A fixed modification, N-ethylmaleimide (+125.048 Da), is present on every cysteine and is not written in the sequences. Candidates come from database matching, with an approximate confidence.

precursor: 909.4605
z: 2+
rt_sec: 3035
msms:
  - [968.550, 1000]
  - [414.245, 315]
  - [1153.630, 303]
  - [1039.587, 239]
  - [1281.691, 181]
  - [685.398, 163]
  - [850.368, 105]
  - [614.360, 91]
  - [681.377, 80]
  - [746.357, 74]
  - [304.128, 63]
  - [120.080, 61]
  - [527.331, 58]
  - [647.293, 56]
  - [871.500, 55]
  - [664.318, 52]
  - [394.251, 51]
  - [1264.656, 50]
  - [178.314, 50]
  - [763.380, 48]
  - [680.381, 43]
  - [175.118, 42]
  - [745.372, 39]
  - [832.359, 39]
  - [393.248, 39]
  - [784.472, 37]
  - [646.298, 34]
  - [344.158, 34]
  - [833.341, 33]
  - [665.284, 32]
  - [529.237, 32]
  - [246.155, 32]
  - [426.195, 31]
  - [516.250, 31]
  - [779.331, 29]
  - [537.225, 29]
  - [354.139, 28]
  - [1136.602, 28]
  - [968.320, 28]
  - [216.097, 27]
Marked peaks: y1 +R at 175.12; y2 +A at 246.16; y4 +PA at 414.25; y5 +L at 527.33; y6 +S at 614.36; y7 +A at 685.40; y8 +V at 784.47; y9 +S at 871.50; y10 +P at 968.55; y11 +A at 1039.59; y12 +N at 1153.63; y13 +Q at 1281.69; b5 at 537.23; b6 +Q at 665.28; b7 +N at 779.33; b8 +A at 850.37; y12-NH3 at 1136.60; y13-NH3 at 1264.66; b3-H2O at 304.13; b8-H2O at 832.36; b8-NH3 at 833.34; int. SQ at 216.10; int. SQQ at 344.16; imm(F) at 120.08
Interpretation: SSFSQQNAPSVASLPAAR
Confidence in the match: 99%
Modified residues: none
Formula: C77H124N24O27
Theoretical neutral mass: 1816.9068 Da
Precursor mass error: -0.2 ppm
Share of listed intensity explained: 81%
Cleavages seen: 12 of 17
Termini: one end was not made by the enzyme

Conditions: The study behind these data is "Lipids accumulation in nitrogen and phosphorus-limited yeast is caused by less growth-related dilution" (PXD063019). Species in the dataset: Yarrowia lipolytica and Rhodotorula toruloides. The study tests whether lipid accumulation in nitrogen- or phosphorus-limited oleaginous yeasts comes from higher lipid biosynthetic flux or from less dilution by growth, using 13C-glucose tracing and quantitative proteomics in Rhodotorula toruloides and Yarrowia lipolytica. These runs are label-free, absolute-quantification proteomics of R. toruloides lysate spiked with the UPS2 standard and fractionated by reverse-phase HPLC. Enzyme used for proteolysis: trypsin. Dissociation method: HCD.